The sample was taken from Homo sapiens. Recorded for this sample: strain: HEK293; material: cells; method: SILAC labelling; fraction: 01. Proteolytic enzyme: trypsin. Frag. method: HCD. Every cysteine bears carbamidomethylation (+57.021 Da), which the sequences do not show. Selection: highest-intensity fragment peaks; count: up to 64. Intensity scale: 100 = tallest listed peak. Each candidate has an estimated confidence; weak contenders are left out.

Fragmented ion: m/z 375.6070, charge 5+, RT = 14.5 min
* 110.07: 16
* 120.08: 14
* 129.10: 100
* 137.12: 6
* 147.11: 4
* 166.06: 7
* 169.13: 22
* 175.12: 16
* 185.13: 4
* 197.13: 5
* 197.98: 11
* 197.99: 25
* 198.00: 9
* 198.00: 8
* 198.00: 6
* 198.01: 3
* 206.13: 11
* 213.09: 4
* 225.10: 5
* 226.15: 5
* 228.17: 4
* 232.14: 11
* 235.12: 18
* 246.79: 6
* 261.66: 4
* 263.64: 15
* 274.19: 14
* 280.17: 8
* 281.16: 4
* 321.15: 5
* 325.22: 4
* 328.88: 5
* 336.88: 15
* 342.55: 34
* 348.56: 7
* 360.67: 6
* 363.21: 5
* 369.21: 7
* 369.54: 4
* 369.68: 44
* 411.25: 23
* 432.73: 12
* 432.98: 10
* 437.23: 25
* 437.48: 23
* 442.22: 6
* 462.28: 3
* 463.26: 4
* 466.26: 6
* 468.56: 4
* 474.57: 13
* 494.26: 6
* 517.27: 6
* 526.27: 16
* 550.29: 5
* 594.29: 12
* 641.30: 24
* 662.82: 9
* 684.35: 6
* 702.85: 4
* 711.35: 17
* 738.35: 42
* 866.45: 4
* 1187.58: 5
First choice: KPVKPHSSFKPDN[Deamidated]HVR - firm, 99%
PTMs: deamidation on N13 | Precursor mass error: +1.5 ppm | Matched intensity: 52% | Backbone bonds with an ion: 12 of 15 | Source protein: Protein PRRC2C (PRRC2C, Q9Y520) | Residues: 1297-1312 | Protein's organism: Homo sapiens | Order taken from the database: K1-P2, S7-F9
What each peak is: imm(H) at 110.07, imm(F) at 120.08, int(PV-CO) at 169.13, y1 at 175.12, int(PV) at 197.13, y3 2+ at 206.13, int(PD) at 213.09, int(HS) at 225.10, b2 at 226.15, int(VK) at 228.17, int(PH) at 235.12, y6 3+ at 246.79, y4 2+ at 263.64, y2 at 274.19, y5 2+ at 321.15, b3 at 325.22, y6-H2O 2+ at 360.67, int(KPH) at 363.21, y6 2+ at 369.68, y3 at 411.25, y11 3+ at 442.22, int(VKPH) at 462.28, y12 3+ at 474.57, y13 3+ at 517.27, y4 at 526.27, y14 3+ at 550.29, y10 2+ at 594.29, y5 at 641.30, y11 2+ at 662.82, int(PHSSFK) at 684.35, y12 2+ at 711.35, y6 at 738.35, y7 at 866.45, y10 at 1187.58